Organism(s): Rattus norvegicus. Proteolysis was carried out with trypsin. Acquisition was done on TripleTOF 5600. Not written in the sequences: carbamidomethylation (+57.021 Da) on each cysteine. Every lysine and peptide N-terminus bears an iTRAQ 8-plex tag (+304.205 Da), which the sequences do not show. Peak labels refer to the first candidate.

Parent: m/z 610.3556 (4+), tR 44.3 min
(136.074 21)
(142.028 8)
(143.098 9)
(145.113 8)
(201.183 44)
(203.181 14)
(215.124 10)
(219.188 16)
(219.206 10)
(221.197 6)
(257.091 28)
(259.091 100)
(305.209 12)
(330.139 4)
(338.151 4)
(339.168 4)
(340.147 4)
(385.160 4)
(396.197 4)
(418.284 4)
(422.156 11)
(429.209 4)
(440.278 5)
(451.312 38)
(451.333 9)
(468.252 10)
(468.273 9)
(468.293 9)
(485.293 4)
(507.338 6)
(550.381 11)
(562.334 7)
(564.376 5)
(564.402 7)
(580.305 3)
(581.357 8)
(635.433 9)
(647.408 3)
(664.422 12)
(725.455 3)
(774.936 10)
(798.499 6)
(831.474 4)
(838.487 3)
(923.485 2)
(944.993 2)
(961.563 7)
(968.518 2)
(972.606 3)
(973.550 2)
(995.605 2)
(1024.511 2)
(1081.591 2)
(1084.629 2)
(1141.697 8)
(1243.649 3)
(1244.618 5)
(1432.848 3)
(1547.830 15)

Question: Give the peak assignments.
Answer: 451.312 [y1 +K] | 550.381 [y2 +V] | 664.422 [y3 +N] | 468.273 [b1 +Y] | 581.357 [b2 +L] | 507.338 [b3^2 +K] | 774.936 [b7^2] | 831.474 [b8^2 +L] | 647.408 [y3-NH3] | 440.278 [a1] | 838.487 [internal LKEY] | 136.074 [Y immonium] | 305.209 [tag ion]

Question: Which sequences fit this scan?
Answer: YLKEYQDLLNVK [99%]

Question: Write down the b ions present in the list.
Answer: b1, b2, b3, b7 and b8.

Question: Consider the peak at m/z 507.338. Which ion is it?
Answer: The peak at m/z 507.338 comes from b3^2, that is, the first 3 residues (YLK), charge 2+.

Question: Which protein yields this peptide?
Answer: Neurofilament light polypeptide (Nefl, P19527), residues 369 to 380.

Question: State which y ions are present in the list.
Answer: y1, y2 and y3.